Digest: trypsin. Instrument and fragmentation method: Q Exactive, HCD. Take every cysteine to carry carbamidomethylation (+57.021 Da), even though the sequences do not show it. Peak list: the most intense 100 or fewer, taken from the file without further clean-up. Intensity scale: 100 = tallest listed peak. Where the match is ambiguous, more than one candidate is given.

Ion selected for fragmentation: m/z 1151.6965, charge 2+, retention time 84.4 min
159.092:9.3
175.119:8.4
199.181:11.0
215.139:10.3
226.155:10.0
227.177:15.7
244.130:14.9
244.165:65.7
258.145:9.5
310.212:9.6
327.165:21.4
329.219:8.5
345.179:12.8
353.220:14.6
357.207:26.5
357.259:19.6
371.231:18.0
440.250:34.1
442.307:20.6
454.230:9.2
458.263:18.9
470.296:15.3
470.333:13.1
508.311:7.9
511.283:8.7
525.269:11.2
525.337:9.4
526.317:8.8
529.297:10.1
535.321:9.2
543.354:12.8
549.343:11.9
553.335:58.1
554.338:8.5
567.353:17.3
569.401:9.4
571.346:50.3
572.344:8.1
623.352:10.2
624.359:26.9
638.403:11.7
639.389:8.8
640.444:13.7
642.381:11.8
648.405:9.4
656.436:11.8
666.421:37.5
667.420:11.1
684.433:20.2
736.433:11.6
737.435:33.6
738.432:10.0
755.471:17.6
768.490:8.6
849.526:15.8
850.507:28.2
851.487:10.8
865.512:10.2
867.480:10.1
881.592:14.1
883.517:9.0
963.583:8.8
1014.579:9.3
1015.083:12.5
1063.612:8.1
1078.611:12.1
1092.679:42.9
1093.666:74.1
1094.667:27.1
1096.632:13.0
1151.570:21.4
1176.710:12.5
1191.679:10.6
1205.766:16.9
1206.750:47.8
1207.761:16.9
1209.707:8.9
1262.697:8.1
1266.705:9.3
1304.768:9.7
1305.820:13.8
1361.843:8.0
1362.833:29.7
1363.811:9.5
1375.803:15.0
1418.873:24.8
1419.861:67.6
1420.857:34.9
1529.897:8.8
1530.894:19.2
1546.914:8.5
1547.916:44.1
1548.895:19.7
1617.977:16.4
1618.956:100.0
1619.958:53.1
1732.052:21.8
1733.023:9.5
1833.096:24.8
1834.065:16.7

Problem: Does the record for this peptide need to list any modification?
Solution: Yes. To be listed: deamidation on N15.

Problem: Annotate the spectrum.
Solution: y2 +PK at 244.17 | y4 +LL at 470.33 | y5 +V at 569.40 | y6 +A at 640.44 | y7 +Q at 768.49 | y8 +I at 881.59 | y10 +PN(+0.98) at 1093.67 | y11 +L at 1206.75 | y12 +V at 1305.82 | y13 +G at 1362.83 | y14 +G at 1419.86 | y15 +Q at 1547.92 | y16 +A at 1618.96 | y17 +I at 1732.05 | y18 +T at 1833.10 | b2 +LL at 227.18 | b4 +SG at 371.23 | b5 +V at 470.30 | b6 +T at 571.35 | b7 +I at 684.43 | b8 +A at 755.47 | b9 +Q at 883.52 | b12 +GGV at 1096.63 | b13 +L at 1209.71 | y2-H2O at 226.16 | y15-NH3 at 1530.89 | b4-H2O at 353.22 | b6-H2O at 553.34 | b7-H2O at 666.42 | b9-H2O at 865.51 | b12-H2O at 1078.61 | a2 at 199.18 | a5 at 442.31 | a6 at 543.35 | a7 at 656.44 | int. TI at 215.14 | int. SGV at 244.13 | int. LSG at 258.15 | int. VLP at 310.21 | int. SGVT at 345.18 | int. PN(+0.98)IQ at 454.23 | int. PN(+0.98)IQA at 525.27 | b6-H2O isotope at 554.34 | b7-H2O isotope at 667.42 | y10 isotope at 1094.67 | y11 isotope at 1207.76 | y14 isotope at 1420.86 | y16 isotope at 1619.96

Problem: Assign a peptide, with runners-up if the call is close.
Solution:
1) LLSGVTIAQGGVLPN(+0.98)IQAVLLPK, 0.98

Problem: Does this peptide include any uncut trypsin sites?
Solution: No.

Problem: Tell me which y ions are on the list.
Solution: y2, y4, y5, y6, y7, y8, y10, y11, y12, y13, y14, y15, y16, y17 and y18.

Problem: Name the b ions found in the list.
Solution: b2, b4, b5, b6, b7, b8, b9, b12 and b13.